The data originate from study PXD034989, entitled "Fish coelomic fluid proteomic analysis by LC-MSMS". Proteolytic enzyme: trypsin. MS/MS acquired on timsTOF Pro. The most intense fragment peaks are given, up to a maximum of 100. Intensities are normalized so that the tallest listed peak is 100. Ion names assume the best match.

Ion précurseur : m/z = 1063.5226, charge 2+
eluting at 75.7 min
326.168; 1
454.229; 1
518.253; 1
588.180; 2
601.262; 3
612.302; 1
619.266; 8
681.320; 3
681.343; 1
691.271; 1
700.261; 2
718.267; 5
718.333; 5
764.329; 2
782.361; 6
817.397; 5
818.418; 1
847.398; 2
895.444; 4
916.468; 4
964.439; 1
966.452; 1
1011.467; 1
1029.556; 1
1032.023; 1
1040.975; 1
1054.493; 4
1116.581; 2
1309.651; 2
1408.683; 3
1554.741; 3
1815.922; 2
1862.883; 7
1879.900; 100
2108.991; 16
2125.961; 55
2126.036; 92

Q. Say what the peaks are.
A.
m/z 619.27: y5
m/z 718.33: y6 +V
m/z 817.40: y7 +V
m/z 916.47: y8 +V
m/z 1029.56: y9 +L
m/z 1116.58: y10 +S
m/z 1554.74: y13 +QM[Oxidation]Y
m/z 1879.90: y16 +PLD
m/z 847.40: b7
m/z 1309.65: b11
m/z 1408.68: y12-H2O
m/z 1862.88: y16-NH3
m/z 2126.04: precursor
m/z 326.17: internal-PLD
m/z 454.23: internal-PLDQ
m/z 601.26: internal-PLDQM[Oxidation]
m/z 764.33: internal-PLDQM[Oxidation]Y

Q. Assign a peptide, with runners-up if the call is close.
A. FVPLDQM[Oxidation]YSLVVVEDNNK
How sure: 99%

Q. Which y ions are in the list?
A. y5, y6, y7, y8, y9, y10, y13 and y16.

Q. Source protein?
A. Alpha-2-macroglobulin-like protein 1 (LOC113048797, A0A6P6K2M8, Carassius auratus), residues 153 to 170; the same sequence is also encoded elsewhere (other genes: 1).

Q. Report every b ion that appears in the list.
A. b7 and b11.